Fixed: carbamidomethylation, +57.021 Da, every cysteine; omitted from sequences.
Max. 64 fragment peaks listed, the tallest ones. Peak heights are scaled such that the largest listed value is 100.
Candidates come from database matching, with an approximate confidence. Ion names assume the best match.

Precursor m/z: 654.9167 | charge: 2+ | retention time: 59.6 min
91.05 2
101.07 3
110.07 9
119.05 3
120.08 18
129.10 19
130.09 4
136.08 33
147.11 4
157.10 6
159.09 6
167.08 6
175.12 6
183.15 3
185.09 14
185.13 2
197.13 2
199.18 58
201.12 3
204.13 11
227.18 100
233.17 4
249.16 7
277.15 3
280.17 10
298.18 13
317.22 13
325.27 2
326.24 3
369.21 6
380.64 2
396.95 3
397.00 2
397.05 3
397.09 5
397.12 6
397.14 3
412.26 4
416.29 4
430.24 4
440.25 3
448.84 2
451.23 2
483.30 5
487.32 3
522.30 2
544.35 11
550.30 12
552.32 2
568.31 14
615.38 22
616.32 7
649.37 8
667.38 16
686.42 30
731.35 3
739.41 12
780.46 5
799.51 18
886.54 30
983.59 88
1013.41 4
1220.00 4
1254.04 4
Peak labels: 147.11 (y(1)); 204.13 (y(2)); 317.22 (y(3)); 416.29 (y(4)); 487.32 (y(5)); 544.35 (y(6)); 615.38 (y(7)); 686.42 (y(8)); 799.51 (y(9)); 886.54 (y(10)); 983.59 (y(11)); 227.18 (b(2)); 326.24 (b(3)); 129.10 (y(1)-H2O); 130.09 (y(1)-NH3); 483.30 (y(11)-H2O++); 199.18 (a(2)); 157.10 (internal PS-CO); 167.08 (internal PS-H2O); 185.09 (internal PS); 185.13 (internal IA); 197.13 (internal VP); 201.12 (internal SI); 280.17 (internal PSI-H2O); 298.18 (internal PSI); 369.21 (internal PSIA); 440.25 (internal PSIAA)
Likeliest peptide: ILVPSIAAGAVIGK (prob. 99%)
Modifications: none
Calculated monoisotopic mass: 1307.8177 Da
Explained intensity: 68%
Cleavages seen: 12 of 13
Protein's organism: Schistosoma mansoni
Residues the ladder does not order: none

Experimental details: The specimen is from Schistosoma mansoni. The sample was digested using trypsin.